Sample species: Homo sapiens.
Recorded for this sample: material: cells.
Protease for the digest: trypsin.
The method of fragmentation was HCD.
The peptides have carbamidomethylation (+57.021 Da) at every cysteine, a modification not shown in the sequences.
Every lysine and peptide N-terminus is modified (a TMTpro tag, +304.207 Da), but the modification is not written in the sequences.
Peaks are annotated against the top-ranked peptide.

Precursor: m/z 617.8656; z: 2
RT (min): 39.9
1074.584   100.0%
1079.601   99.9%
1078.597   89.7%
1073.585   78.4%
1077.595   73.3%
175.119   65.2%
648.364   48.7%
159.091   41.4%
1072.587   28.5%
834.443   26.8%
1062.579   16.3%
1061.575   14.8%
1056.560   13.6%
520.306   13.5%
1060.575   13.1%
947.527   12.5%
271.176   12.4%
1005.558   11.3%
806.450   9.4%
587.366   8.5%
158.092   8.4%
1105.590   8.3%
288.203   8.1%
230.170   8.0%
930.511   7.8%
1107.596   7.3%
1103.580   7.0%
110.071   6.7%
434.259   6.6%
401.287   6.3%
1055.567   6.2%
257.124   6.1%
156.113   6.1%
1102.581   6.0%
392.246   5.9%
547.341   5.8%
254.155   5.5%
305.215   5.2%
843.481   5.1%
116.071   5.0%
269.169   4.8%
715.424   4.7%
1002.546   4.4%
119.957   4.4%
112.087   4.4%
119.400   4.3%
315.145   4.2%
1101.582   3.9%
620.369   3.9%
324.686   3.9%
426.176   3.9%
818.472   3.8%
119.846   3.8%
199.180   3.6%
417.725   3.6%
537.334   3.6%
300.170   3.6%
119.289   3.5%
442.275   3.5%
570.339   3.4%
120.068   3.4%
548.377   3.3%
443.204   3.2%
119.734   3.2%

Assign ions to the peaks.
{"y(1) +R": 175.12, "y(2) +L": 288.20, "y(3) +L": 401.29, "y(4) +W": 587.37, "y(5) +Q": 715.42, "y(6) +Q": 843.48, "b(1) +S": 392.25, "b(2) +Q": 520.31, "b(3) +Q": 648.36, "b(4) +W": 834.44, "b(5) +L": 947.53, "y(1)-NH3": 158.09, "y(2)-NH3": 271.18, "y(4)-NH3": 570.34, "a(3)": 620.37, "a(4)": 806.45, "int(QQW)": 443.20, "imm R-NH3": 112.09, "imm W": 159.09, "tag ion": 305.22}

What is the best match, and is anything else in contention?
SQQWLLR
Confidence: firm